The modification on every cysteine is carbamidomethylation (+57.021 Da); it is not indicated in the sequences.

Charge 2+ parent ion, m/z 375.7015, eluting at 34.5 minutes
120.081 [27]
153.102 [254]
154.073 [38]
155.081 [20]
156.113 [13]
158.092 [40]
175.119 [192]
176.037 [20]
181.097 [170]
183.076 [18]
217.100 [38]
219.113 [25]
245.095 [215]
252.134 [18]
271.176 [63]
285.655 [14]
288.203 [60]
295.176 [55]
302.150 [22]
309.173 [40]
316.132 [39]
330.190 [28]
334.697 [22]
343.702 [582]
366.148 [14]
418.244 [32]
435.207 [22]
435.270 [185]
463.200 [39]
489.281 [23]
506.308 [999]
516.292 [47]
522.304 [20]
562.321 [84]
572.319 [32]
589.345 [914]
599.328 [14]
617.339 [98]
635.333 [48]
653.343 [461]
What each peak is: {"175.12": "y1 +R", "288.20": "y2 +L", "435.27": "y3 +F", "506.31": "y4 +A", "653.34": "y5 +M[Oxidation]", "245.10": "b2 +PM[Oxidation]", "316.13": "b3 +A", "463.20": "b4 +F", "158.09": "y1-NH3", "271.18": "y2-NH3", "418.24": "y3-NH3", "489.28": "y4-NH3", "589.35": "y5-CH4SO", "181.10": "b2-CH4SO", "252.13": "b3-CH4SO", "217.10": "a2", "435.21": "a4", "343.70": "parent-CH4SO++", "219.11": "internal AF", "366.15": "internal M[Oxidation]AF", "120.08": "imm. F"}
Call: PM[Oxidation]AFLR - 99%
Monoisotopic mass: 749.3894 Da; Precursor error: -1.3 ppm; From protein: cAMP-dependent protein kinase type I-alpha regulatory subunit (PRKAR1A, P10644); Position in protein: 46-51; Precursor neutral mass: 749.388 Da; Order not shown by the fragments: none

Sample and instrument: The specimen is from Homo sapiens. The digesting enzyme was trypsin. Fragmentation used: HCD.